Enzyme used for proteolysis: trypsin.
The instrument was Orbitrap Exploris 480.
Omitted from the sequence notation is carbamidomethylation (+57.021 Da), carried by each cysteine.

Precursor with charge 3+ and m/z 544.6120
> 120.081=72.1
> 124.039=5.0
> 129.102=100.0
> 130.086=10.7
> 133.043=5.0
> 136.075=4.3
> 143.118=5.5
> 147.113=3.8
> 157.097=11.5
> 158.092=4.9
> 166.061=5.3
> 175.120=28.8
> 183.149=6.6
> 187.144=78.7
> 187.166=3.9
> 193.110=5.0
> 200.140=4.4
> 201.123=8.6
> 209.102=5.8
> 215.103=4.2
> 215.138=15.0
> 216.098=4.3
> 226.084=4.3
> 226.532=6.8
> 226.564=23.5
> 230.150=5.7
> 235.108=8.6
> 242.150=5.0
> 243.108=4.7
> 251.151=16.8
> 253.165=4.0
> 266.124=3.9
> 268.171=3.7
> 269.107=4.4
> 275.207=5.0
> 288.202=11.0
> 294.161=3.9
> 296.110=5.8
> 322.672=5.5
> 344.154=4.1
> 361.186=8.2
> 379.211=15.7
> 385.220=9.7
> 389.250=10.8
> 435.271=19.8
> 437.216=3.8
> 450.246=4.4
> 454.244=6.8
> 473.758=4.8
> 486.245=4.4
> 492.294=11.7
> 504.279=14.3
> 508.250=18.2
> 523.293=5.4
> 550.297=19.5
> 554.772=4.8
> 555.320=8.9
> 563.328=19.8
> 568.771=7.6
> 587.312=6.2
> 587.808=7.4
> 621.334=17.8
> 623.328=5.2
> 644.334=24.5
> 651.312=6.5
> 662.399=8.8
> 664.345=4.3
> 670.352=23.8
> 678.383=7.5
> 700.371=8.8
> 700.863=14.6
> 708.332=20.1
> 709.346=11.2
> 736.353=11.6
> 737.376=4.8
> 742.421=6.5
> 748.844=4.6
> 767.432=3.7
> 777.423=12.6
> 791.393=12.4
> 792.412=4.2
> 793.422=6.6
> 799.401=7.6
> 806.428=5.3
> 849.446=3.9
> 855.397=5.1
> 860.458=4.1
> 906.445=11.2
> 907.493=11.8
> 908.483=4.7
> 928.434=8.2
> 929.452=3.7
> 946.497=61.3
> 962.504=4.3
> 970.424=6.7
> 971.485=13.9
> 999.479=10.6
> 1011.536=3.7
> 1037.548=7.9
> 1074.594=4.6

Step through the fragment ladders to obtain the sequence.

Precursor neutral mass is 1630.814 Da (m/z 544.6120, charge state 3+).

The y ions, taken from the C-terminus, build up from water plus a proton (19.018):
y1 175.120: +156.102 = R
y2 288.202: +113.082 = L/I
y3 389.250: +101.048 = T
y4 504.279: +115.029 = D
y5 651.312: +147.033 = M(+15.99)
y6 708.332: +57.020 = G
y7 855.397: +147.065 = F
y8 970.424: +115.027 = D
Remainder from the last y ion to MH+: 661.40 = a gap that this step does not resolve

In the b series, reading runs from the N-terminus and begins at a proton (1.007):
b2 251.151: +250.144 = a gap that may be H + L/I (this step gives no order)
b3 379.211: +128.060 = Q
b4 492.294: +113.083 = L/I
b5 563.328: +71.034 = A
b6 662.399: +99.071 = V
b7 777.423: +115.024 = D

The steps fix <250.144>QLAVDFGM(+15.99)DTLR, where a mass stands for residues that they leave open. Each L may be isoleucine.

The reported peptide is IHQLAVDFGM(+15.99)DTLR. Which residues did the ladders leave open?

Gap 250.144 -> IH (250.143)
The whole peptide comes to 1630.814 Da, against 1630.814 measured.

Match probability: 0.99
Annotated peaks:
- 120.081: Imm-F
- 158.092: y(1)-NH3+
- 175.120: y(1)+
- 251.151: b(2)+
- 288.202: y(2)+
- 379.211: b(3)+
- 389.250: y(3)+
- 450.246: internal HQLA
- 454.244: b(8)-NH3++
- 492.294: b(4)+
- 504.279: y(4)+
- 563.328: b(5)+
- 587.312: y(5)-CH4SO+
- 644.334: y(6)-CH4SO+
- 651.312: y(5)+
- 662.399: b(6)+
- 708.332: y(6)+
- 777.423: b(7)+
- 855.397: y(7)+
- 970.424: y(8)+
Another precursor seems to contribute: TLQNTKPIDIFADR, charge 3, m/z 544.63; its peaks: b(2)+ 215.138, y(4)+ 508.250, y(5)+ 621.334, y(7)+ 849.446, y(8)+ 946.497, y(9)+ 1074.594